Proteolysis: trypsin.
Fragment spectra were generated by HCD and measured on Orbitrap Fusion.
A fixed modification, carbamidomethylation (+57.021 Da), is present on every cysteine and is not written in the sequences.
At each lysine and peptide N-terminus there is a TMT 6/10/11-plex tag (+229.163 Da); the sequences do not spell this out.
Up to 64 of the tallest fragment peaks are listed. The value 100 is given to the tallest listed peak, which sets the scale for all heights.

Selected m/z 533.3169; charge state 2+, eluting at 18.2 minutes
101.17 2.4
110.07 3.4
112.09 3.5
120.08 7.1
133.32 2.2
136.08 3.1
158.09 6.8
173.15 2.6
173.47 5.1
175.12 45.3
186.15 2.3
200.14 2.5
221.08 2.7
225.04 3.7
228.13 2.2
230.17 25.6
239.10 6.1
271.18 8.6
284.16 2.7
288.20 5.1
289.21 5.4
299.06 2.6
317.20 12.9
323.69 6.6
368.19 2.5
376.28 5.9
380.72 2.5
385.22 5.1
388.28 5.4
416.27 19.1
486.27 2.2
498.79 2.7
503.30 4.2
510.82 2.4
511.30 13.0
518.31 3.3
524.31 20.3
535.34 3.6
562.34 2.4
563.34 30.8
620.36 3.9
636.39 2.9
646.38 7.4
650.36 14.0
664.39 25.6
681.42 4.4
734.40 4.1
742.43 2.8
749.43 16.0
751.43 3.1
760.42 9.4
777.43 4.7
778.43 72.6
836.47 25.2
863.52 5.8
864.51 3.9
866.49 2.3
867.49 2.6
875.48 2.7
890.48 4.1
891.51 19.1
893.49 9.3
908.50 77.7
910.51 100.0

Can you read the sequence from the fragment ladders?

Converting the precursor at m/z 533.3169 (2+) to neutral mass gives 1064.619 Da.

Stepping through the y ions from the C-terminus, beginning from water plus a proton (19.018):
y1 175.12: +156.10 = R
y2 288.20: +113.08 = L/I
y4 503.30: +215.10 = a gap that fits N + T, or Q + S (order open)
y5 650.36: +147.06 = F
y6 749.43: +99.07 = V
Remaining mass between the last y ion and MH+: 316.20 = S with the terminal +229.16

We read the b series from the N-terminus, starting from a proton (1.007):
b1 317.20: +316.19 = S with the terminal +229.16
b2 416.27: +99.07 = V
b3 563.34: +147.07 = F
b4 664.39: +101.05 = T
b5 778.43: +114.04 = N
b6 891.51: +113.08 = L/I
Last b -> MH+ - H2O (whole peptide): 156.11 = R

The matched sequence, SVFTNIR, has a theoretical mass of 1064.618 Da. The mass differences alone cannot distinguish L from I.

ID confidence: 99%
Ion assignments:
ion	m/z
R-NH3 immonium	112.09
F immonium	120.08
y1-NH3	158.09
y1	175.12
int. NI-CO	200.14
int. NI	228.13
intact tag	230.17
y2-NH3	271.18
y2	288.20
a1	289.21
b1	317.20
y3-NH3	385.22
a2	388.28
b2	416.27
y4-NH3	486.27
y4	503.30
p-H2O 2+	524.31
a3	535.34
b3	563.34
a4	636.39
b4-H2O	646.38
y5	650.36
b4	664.39
y6	749.43
b5-H2O	760.42
b5	778.43
a6	863.52
b6	891.51